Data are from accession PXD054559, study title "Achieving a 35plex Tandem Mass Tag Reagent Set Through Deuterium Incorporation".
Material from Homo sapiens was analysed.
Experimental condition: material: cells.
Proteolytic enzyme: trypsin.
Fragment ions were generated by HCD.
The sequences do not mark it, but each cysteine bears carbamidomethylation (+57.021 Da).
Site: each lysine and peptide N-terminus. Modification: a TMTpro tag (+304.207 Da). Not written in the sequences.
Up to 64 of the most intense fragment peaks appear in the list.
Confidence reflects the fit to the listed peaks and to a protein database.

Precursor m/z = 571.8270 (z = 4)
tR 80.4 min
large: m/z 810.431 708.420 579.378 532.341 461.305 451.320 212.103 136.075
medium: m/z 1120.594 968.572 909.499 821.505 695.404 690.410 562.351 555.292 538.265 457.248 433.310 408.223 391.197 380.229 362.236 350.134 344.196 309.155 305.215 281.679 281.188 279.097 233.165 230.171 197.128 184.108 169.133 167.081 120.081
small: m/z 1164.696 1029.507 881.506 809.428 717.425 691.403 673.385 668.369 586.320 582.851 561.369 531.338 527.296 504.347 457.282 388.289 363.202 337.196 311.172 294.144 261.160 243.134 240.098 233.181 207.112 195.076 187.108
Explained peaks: 451.320 = y1 | 579.378 = y2 | 708.420 = y3 | 821.505 = y4 | 968.572 = y5 | 1164.696 = y7 | 582.851 = y7^2 | 362.236 = b1 | 461.305 = b2 | 532.341 = b3 | 695.404 = b4 | 810.431 = b5 | 909.499 = b6 | 1120.594 = b8 | 561.369 = y2-H2O | 562.351 = y2-NH3 | 281.679 = y2-NH3^2 | 690.410 = y3-H2O | 433.310 = a2 | 504.347 = a3 | 881.506 = a6 | 169.133 = int. VP-CO | 184.108 = int. PN-CO | 197.128 = int. VP | 212.103 = int. PN | 233.165 = int. FL-CO | 243.134 = int. LE | 261.160 = int. FL | 279.097 = int. YD | 309.155 = int. PNP | 311.172 = int. VPN | 344.196 = int. PVF | 350.134 = int. AYD | 408.223 = int. VPNP | 457.282 = int. PVFL | 555.292 = int. PNPVF | 586.320 = int. PVFLE | 120.081 = imm(F) | 136.075 = imm(Y) | 305.215 = whole tag
Peptide call: GVAYDVPNPVFLEQK [near certain]
Monoisotopic mass: 2283.2760 Da | Error: +1.3 ppm | Matched intensity: 87% | Protein's organism: Homo sapiens | Observed mass: 2283.279 Da | Order not fixed by the main ion series: P7-N8, P9-V10